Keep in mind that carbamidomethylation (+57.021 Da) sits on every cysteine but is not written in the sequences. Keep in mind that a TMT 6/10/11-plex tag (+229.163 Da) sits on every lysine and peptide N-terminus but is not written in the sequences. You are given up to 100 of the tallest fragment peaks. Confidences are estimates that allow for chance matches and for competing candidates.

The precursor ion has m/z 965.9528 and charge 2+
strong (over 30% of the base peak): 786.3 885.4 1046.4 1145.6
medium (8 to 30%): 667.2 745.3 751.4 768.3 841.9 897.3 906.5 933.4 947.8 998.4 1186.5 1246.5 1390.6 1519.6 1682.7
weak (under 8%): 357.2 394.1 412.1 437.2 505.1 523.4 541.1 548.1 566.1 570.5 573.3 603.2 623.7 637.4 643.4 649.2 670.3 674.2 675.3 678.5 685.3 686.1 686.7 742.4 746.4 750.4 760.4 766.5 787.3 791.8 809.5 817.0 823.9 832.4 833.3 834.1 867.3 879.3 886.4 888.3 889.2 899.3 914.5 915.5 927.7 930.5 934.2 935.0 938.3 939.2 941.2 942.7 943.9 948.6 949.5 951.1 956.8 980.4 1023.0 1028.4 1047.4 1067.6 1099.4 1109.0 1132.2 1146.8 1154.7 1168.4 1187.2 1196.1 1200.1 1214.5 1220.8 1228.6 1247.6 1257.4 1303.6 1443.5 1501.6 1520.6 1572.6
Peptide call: EEDAASTLVTGSEYET
Estimated confidence: 99%
Competing matches: n/a
Chemical formula: C78[13C]4H128N17[15N]O35
Precursor error: +0.9 ppm
Bonds covered: 12 of 15
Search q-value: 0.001
From protein: UV excision repair protein RAD23 homolog A (RAD23A, P54725)
Position in protein: 150-165
Identified fragments:
1145.6 → b9
786.3 → y7
1046.4 → b8
885.4 → y8
1246.5 → b10
933.4 → b7
1186.5 → y11
745.3 → b5
1390.6 → b12
667.2 → y6-18
998.4 → y9
1519.6 → b13
768.3 → y7-18
1682.7 → b14
832.4 → b6
685.3 → y6
1303.6 → b11
1099.4 → y10
674.2 → b4
394.1 → y3-18
1257.4 → y12
886.4 → y8+i
934.2 → b7+i
1228.6 → b10-18
956.8 → prec-18(2+)
603.2 → b3
746.4 → b5+i
1028.4 → b8-18
412.1 → y3
1146.8 → b9+i
833.3 → b6+i
1047.4 → b8+i
787.3 → y7+i
1247.6 → b10+i
686.1 → y6+i
1520.6 → b13+i
675.3 → b4+i

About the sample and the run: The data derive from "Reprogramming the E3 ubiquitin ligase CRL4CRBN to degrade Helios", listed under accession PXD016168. The origin of the sample is Homo sapiens. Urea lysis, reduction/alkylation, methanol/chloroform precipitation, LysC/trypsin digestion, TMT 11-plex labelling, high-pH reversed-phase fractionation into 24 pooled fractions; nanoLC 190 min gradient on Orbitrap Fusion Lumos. Experimental condition: run type: fraction series; strain: Jurkat; material: cells; health: T-cell acute lymphoblastic leukemia cell line; time: 4 hours; tmt channels: vehicle (DMSO) x3, ALV1 1 µM, ALV2 1 µM; fraction: 1. Proteolysis: trypsin. The spectra come from Orbitrap Fusion Lumos, and fragmentation was by CID. MS2 resolution: low (0.5 m/z tolerance).